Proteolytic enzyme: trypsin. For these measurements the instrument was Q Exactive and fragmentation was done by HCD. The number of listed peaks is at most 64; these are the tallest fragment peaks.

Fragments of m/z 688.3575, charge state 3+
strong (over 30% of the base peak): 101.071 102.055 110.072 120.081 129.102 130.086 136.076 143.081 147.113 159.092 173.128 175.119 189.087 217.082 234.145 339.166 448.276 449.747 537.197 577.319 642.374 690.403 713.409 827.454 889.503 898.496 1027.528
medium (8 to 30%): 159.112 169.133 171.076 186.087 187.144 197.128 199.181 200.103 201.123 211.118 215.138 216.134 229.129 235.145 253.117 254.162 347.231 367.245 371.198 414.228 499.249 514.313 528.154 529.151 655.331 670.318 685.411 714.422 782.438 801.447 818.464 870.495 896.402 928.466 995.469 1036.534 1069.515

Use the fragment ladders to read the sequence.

The precursor's neutral mass is 2062.051 Da, given m/z 688.3575 and charge 3+.

y series, C-terminal end first, starting from the mass of water plus a proton (19.018):
y1 147.113: +128.095 = K
y2 234.145: +87.032 = S
y3 347.231: +113.086 = L/I
y4 448.276: +101.045 = T
y5 577.319: +129.043 = E
y6 690.403: +113.084 = L/I
y7 818.464: +128.061 = Q
y8 889.503: +71.039 = A
y9 1036.534: +147.031 = M(+15.99)
From the final y ion to the whole peptide (MH+): 1026.52 = a stretch that the mass alone does not identify

b ladder as read from the N-terminus, with a proton (1.007) as the base:
b2 254.162: +253.155 = possibly P + R
b3 367.245: +113.083 = L/I
b4 514.313: +147.068 = F
b5 642.374: +128.061 = Q
b6 713.409: +71.035 = A
b7 827.454: +114.045 = N
b8 898.496: +71.042 = A
b9 1027.528: +129.032 = E

Combined: <253.155>LFQANAEM[+15.9949]AQLETLSK. These steps give only the mass of each gap. Mass does not tell L from I, so L stands for either.

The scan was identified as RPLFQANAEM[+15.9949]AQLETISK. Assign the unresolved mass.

RP accounts for the 253.155 gap (calc. 253.154).
The whole peptide comes to 2062.052 Da, against 2062.051 measured.

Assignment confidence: high, 99%
What each peak is: 147.113 y_1, 234.145 y_2, 347.231 y_3, 448.276 y_4, 577.319 y_5, 690.403 y_6, 818.464 y_7, 889.503 y_8, 1036.534 y_9, 254.162 b_2, 367.245 b_3, 514.313 b_4, 642.374 b_5, 713.409 b_6, 827.454 b_7, 414.228 b_7++, 898.496 b_8, 449.747 b_8++, 1027.528 b_9, 129.102 y_1-H2O, 130.086 y_1-NH3, 216.134 y_2-H2O, 175.119 b_3-H2O++, 685.411 a_6, 870.495 a_8, 173.128 int IS-CO, 186.087 int AN, 187.144 int TI-CO, 197.128 int TI-H2O, 200.103 int QA, 201.123 int IS, 215.138 int TI, 101.071 immonium Q, 102.055 immonium E, 120.081 immonium F